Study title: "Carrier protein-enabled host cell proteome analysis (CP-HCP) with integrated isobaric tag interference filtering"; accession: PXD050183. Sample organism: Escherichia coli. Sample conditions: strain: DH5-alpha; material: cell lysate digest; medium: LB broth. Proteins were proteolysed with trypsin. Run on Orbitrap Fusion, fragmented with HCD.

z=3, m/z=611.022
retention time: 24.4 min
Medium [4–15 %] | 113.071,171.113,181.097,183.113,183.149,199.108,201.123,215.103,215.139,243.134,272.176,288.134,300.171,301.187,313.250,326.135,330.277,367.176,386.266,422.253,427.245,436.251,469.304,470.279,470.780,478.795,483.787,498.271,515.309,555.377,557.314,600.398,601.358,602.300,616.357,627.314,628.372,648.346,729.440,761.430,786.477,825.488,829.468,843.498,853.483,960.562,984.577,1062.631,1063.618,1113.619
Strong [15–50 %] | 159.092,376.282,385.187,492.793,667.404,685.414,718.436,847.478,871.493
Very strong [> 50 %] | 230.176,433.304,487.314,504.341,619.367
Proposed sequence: EK(tmt)PTWLEVDAGK(tmt)
Confidence in the match: secure, 99%
Formula: C78[13C]8H137N17[15N]2O24
Theoretical neutral mass: 1830.0293 Da
Cleavages seen: 9 of 11
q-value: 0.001
Species: Escherichia coli
Measured neutral mass: 1830.044 Da
Labelled peaks: 619.37: y4 | 504.34: y3 | 433.30: y2 | 487.31: b2 | 159.09: imm W | 718.44: y5 | 847.48: y6 | 376.28: y1 | 685.41: b4 | 667.40: b4-H2O | 871.49: b5 | 492.79: b6++ | 385.19: internal PTW | 436.25: b5++ | 367.18: internal PTW-H2O | 853.48: b5-H2O | 199.11: internal PT | 427.25: b5-H2O++ | 843.50: a5 | 243.13: internal LE | 1113.62: b7 | 171.11: internal PT-CO | 272.18: internal WL-CO | 960.56: y7 | 469.30: b2-H2O | 984.58: b6 | 829.47: y6-H2O | 557.31: b7++ | 627.31: internal PTWLE | 181.10: internal PT-H2O | 300.17: internal WL | 215.14: internal LE-CO | 483.79: b6-H2O++ | 288.13: internal TW | 215.10: internal VD | 498.27: internal PTWL | 601.36: y4-H2O | 470.28: b2-NH3